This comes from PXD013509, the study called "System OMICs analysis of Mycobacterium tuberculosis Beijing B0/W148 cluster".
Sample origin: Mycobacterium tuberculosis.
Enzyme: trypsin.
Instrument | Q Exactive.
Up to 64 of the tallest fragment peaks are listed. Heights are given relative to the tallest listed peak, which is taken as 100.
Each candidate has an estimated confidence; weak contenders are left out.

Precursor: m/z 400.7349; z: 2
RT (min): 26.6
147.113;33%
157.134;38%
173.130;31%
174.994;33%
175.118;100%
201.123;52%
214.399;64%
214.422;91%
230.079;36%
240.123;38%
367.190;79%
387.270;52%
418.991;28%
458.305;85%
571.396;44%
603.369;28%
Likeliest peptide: NDLAIVR - 99%
Modified residues: none
Mass error: +0.1 ppm
Matched intensity: 38%
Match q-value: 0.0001
Species: Mycobacterium tuberculosis
Observed mass: 799.455 Da
Peaks accounted for:
  175.118 y1 +R
  387.270 y3 +IV
  458.305 y4 +A
  571.396 y5 +L
  230.079 b2 +ND